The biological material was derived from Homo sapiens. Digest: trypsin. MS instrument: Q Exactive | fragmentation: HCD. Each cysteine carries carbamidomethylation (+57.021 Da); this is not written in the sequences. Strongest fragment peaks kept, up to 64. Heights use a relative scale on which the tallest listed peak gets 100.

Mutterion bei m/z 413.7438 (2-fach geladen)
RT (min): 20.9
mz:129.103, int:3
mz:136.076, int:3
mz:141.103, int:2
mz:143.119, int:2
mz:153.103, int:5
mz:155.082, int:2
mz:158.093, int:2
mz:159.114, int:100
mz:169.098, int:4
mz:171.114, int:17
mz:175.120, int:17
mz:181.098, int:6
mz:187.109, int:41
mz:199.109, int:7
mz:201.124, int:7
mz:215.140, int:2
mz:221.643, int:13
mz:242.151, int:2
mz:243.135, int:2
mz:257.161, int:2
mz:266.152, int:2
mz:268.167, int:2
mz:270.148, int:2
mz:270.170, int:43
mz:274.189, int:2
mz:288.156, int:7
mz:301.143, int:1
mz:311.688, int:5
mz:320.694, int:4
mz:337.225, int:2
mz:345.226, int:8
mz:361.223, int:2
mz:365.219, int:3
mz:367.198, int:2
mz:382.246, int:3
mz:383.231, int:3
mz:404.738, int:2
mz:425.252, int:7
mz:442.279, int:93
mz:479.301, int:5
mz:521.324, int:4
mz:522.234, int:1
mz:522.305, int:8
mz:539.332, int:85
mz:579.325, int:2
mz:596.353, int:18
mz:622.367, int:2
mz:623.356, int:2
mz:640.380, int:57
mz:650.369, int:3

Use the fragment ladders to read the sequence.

The precursor is at m/z 413.7438, its charge is 2+, and its neutral mass is 825.473 Da.

The y-ion series, read from the C-terminus, with a start of 19.018 (water plus a proton):
y1 175.120: +156.102 = R
y2 274.189: +99.069 = V
y3 345.226: +71.037 = A
y4 442.279: +97.053 = P
y5 539.332: +97.053 = P
y6 640.380: +101.048 = T
Gap from the last y ion to MH+: 186.10 = maybe S + V; order not shown

The b ions, taken from the N-terminus, build up from a proton (1.007):
b2 187.109: +186.102 = maybe S + V; order not shown
b3 288.156: +101.047 = T

Combined: [186.102]TPPAVR. These steps give only the mass of each gap.

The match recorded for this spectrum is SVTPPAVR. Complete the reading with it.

SV accounts for the 186.102 gap (calc. 186.100).
The whole peptide comes to 825.471 Da, against 825.473 measured.

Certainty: confident, 99%
Annotation: 143.119 internal AV-CO, 158.093 y1-NH3, 159.114 a2, 169.098 b2-H2O, 171.114 internal AV, 175.120 y1, 181.098 internal TP-H2O, 187.109 b2, 199.109 internal TP, 201.124 internal VT, 221.643 y4++, 257.161 y2-NH3, 266.152 internal PPA, 268.167 internal PAV, 270.148 b3-H2O, 270.170 y5++, 274.189 y2, 288.156 b3, 311.688 y6-H2O++, 320.694 y6++, 345.226 y3, 361.223 y7-H2O++, 365.219 internal PPAV, 367.198 b4-H2O, 404.738 prec-H2O++, 425.252 y4-NH3, 442.279 y4, 522.305 y5-NH3, 539.332 y5, 622.367 y6-H2O, 623.356 y6-NH3, 640.380 y6